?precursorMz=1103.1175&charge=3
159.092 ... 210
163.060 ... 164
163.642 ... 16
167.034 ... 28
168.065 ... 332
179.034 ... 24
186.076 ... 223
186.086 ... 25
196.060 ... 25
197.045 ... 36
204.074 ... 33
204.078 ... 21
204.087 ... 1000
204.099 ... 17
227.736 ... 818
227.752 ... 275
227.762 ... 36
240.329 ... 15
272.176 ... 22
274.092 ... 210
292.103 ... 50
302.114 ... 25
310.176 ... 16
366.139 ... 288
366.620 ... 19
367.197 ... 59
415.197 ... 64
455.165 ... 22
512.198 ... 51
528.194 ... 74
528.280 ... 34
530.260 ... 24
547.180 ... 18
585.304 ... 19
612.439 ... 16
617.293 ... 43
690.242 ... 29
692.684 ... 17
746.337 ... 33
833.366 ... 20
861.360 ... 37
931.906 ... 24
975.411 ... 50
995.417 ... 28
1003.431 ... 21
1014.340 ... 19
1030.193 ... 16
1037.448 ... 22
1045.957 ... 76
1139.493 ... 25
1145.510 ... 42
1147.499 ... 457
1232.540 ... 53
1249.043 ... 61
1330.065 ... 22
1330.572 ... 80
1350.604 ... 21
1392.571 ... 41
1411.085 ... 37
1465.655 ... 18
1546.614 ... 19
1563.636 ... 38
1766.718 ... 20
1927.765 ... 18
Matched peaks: {"y2 +YK": 310.18, "y3 +G": 367.20, "y4 +Y": 530.26, "y5 +S": 617.29, "y6 +E": 746.34, "y7 +D": 861.36, "y8 +N": 975.41, "y10 +GL": 1145.51, "y11 +S": 1232.54, "y12 +C(cam)": 1392.57, "y14 +GN": 1563.64, "y16²⁺ +WL": 931.91, "b3 +LDW": 415.20, "b4 +L": 528.28, "b5 +G": 585.30, "b9": 1003.43, "y14-NH3": 1546.61, "b17-NH3": 1927.77, "HexNAc-2H2O": 168.07, "HexNAc-H2O": 186.08, "HexNAc": 204.09, "HexHexNAc": 366.14, "Hex2HexNAc": 528.19, "Y0²⁺": 1045.96, "Y1²⁺": 1147.50, "Y2²⁺": 1249.04, "Y3²⁺": 1330.07, "Y4²⁺": 1411.09, "internal-DW": 302.11, "immonium W": 159.09}
Hits: {"LDWLGNC(cam)SGLNDESYGYK carrying about 1216 Da of N-glycan of unsettled composition": "very likely"}

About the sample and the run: The peptides result from digestion with trypsin. Fragmentation was done with HCD.